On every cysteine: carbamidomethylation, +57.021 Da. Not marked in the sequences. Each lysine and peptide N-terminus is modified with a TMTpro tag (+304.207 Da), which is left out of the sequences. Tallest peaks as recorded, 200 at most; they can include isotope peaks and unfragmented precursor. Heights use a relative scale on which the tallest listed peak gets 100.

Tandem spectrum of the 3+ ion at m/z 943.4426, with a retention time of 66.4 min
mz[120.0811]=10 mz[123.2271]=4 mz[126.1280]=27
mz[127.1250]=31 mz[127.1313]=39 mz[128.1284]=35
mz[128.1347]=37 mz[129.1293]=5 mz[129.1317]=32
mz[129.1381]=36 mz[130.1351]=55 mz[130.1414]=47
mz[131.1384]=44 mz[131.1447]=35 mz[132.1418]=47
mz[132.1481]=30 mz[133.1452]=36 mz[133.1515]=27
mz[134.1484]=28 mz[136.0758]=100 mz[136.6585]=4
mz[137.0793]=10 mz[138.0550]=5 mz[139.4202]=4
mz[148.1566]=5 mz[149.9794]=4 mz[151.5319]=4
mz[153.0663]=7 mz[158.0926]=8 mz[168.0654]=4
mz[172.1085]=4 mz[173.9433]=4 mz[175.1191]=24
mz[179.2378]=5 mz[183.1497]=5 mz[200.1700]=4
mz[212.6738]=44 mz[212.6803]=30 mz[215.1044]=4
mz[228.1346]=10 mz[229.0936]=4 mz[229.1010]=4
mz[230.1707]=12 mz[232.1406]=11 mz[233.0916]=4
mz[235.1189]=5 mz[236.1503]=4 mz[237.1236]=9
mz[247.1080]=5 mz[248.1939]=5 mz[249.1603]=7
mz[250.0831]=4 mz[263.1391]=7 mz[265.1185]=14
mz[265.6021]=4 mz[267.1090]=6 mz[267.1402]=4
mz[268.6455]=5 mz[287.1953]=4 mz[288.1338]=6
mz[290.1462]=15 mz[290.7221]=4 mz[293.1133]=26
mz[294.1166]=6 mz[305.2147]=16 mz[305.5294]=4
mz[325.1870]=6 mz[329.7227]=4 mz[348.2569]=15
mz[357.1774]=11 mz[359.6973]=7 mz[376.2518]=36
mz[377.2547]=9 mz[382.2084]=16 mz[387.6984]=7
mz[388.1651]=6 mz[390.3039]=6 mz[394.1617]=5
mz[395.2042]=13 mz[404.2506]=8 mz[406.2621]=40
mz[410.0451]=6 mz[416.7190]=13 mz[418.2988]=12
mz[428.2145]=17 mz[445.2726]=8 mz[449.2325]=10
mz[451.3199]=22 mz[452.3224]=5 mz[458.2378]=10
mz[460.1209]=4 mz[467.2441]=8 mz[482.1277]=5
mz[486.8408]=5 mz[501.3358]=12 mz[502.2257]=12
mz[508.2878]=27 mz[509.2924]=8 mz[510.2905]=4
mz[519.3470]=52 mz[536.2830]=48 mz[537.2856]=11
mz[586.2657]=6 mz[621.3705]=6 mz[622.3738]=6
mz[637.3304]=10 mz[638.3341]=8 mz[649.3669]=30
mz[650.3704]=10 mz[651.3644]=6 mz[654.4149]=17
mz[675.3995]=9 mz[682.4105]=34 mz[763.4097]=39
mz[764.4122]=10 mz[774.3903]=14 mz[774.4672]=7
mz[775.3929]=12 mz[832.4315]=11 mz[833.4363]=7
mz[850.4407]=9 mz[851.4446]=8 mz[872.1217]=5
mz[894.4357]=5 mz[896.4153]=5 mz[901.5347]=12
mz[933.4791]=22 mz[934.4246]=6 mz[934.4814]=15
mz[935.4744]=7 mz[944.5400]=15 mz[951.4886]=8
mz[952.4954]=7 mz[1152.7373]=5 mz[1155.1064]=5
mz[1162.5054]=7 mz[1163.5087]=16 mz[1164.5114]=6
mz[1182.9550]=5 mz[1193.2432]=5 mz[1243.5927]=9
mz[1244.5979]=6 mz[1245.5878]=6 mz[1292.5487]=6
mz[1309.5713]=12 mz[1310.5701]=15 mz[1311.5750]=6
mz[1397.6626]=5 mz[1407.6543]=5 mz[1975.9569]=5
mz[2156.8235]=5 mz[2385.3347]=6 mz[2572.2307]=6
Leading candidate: ACLNSTYEYIFNNCHELYGR
Confidence: secure, 99%
Monoisotopic mass: 2827.3019 Da | Precursor mass error: +1.4 ppm | Share of listed intensity explained: 60% | Bonds covered: 16 of 19 | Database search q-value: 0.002 | Protein match: Protein unc-13 homolog A (Unc13a, Q62768) | Protein's organism: Rattus norvegicus | Residues whose order the peaks leave open: Y7-E8, Y9-I10
Assigned peaks:
* 120.0811 = immonium F
* 126.1280 = reporter ion
* 127.1250 = reporter ion
* 127.1313 = reporter ion
* 128.1284 = reporter ion
* 128.1347 = reporter ion
* 129.1293 = reporter ion
* 129.1317 = reporter ion
* 129.1381 = reporter ion
* 130.1351 = reporter ion
* 130.1414 = reporter ion
* 131.1384 = reporter ion
* 131.1447 = reporter ion
* 132.1418 = reporter ion
* 132.1481 = reporter ion
* 133.1452 = reporter ion
* 133.1515 = reporter ion
* 134.1484 = reporter ion
* 136.0758 = immonium Y
* 137.0793 = immonium Y+i
* 158.0926 = y1-NH3
* 175.1191 = y1
* 232.1406 = y2
* 305.2147 = tag ion
* 348.2569 = a1
* 376.2518 = b1
* 377.2547 = b1+i
* 387.6984 = y6²⁺
* 388.1651 = internal-CLN
* 394.1617 = internal-TYE
* 395.2042 = y3
* 508.2878 = y4
* 509.2924 = y4+i
* 536.2830 = b2
* 537.2856 = b2+i
* 621.3705 = a3
* 637.3304 = y5
* 638.3341 = y5+i
* 649.3669 = b3
* 650.3704 = b3+i
* 763.4097 = b4
* 764.4122 = b4+i
* 774.3903 = y6
* 775.3929 = y6+i
* 832.4315 = b5-H2O
* 833.4363 = b5-H2O+i
* 850.4407 = b5
* 851.4446 = b5+i
* 933.4791 = b6-H2O
* 934.4246 = y7
* 934.4814 = b6-H2O+i
* 951.4886 = b6
* 952.4954 = b6+i
* 1162.5054 = y9
* 1243.5927 = b8
* 1244.5979 = b8+i
* 1292.5487 = y10-NH3
* 1309.5713 = y10
* 1310.5701 = y10+i
* 1311.5750 = y10+2i

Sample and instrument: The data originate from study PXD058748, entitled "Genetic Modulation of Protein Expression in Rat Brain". This sample is of Rattus norvegicus origin. Sample details: material: whole brain. The enzyme used for digestion was trypsin. The instrument in this experiment was Orbitrap Fusion; ions were fragmented by HCD.